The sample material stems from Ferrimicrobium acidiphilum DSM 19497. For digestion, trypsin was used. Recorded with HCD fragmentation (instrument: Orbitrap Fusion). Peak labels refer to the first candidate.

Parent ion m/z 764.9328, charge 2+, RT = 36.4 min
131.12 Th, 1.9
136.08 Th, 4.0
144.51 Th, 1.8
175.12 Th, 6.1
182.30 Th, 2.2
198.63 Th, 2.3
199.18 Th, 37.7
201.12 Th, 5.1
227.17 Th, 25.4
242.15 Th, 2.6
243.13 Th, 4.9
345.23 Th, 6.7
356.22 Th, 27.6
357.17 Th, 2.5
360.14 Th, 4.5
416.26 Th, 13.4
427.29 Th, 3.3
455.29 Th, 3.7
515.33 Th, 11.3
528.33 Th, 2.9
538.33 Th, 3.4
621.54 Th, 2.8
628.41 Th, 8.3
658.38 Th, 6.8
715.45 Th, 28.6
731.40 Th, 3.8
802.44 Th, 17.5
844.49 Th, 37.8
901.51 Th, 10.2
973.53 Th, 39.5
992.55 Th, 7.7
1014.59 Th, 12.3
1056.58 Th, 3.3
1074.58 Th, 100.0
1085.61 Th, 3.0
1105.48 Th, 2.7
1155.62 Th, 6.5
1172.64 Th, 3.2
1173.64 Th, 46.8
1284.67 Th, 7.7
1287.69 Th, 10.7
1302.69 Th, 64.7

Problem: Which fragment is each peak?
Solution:
ion	m/z
y10	1074.58
y12	1302.69
y11	1173.64
y9	973.53
y8	844.49
a2	199.18
y7	715.45
b3	356.22
b2	227.17
y4	416.26
y5	515.33
y6	628.41
y12-H2O	1284.67
y3	345.23
y1	175.12
int. VT	201.12
int. IE	243.13
int. TEQ[Deamidated]	360.14
b4	455.29
b5-H2O	538.33
y10-H2O	1056.58
a4	427.29

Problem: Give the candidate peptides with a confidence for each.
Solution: LIEVTEQ[Deamidated]SLVAGIR [confident]

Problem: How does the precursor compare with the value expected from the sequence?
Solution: theoretical_mz=764.9327; error=+0.1 ppm.

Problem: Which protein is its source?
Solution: Methionine aminopeptidase (map, A0A0D8FXP9), residues 121 to 134.